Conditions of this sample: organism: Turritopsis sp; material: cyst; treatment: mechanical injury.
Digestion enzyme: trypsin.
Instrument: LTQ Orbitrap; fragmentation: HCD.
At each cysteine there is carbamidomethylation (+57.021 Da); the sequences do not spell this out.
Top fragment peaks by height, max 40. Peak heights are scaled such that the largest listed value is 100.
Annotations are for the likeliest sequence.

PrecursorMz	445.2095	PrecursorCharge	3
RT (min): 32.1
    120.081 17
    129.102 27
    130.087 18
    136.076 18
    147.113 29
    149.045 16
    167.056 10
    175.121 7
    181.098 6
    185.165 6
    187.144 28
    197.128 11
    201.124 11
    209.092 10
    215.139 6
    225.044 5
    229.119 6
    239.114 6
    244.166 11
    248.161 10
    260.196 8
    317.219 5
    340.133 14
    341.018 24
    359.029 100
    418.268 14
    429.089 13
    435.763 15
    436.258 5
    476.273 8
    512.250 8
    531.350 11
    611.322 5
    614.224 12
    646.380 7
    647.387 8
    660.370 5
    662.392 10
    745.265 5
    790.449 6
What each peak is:
m/z 147.113: y1
m/z 248.161: y2
m/z 476.273: y4
m/z 239.114: b2
m/z 614.224: b5
m/z 745.265: b6
m/z 129.102: y1-H2O
m/z 130.087: y1-NH3
What it could be:
1) THMEDMIEVTK (0.99)
Molecular formula: C55H92N14O20S2
Calculated mass: 1332.6054 Da
Error: +1.0 ppm
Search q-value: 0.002
Stretches of unproven order: T1-H2, M3-D5, E8-V9